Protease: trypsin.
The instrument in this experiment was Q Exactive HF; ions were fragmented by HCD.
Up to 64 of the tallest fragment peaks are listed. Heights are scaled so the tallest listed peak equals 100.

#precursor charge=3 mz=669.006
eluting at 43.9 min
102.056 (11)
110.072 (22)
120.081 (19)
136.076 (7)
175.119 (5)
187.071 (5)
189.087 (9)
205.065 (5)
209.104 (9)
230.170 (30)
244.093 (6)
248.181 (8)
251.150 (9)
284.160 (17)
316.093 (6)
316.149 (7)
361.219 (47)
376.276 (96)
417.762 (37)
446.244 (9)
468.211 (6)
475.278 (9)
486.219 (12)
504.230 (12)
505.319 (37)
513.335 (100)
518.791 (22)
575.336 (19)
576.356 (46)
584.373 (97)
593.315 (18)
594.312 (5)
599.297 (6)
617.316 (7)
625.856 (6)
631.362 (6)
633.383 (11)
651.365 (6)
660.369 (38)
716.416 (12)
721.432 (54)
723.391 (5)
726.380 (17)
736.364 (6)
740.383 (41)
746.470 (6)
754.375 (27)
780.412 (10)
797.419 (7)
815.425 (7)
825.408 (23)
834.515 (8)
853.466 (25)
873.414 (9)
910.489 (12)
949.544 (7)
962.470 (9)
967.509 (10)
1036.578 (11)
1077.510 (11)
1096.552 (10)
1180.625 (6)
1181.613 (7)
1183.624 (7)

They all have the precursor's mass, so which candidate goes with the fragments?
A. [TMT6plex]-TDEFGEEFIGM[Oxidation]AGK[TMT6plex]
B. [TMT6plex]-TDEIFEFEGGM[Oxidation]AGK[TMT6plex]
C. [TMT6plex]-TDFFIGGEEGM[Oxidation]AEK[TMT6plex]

C = [TMT6plex]-TDFFIGGEEGM[Oxidation]AEK[TMT6plex]. Matched fragment ions of the b and y series: 3 for A, 3 for B and 12 for C.

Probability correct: 99%
Ions assigned: immonium E (102.056), immonium F (120.081), tag ion (230.170), internal-GGE (244.093), y1 (376.276), b2 (446.244), y2 (505.319), y3 (576.356), b3 (593.315), y5-CH4SO (716.416), y4 (723.391), b4 (740.383), y5 (780.412), b5 (853.466), b6 (910.489), b7 (967.509), y8-H2O (1077.510), b8 (1096.552)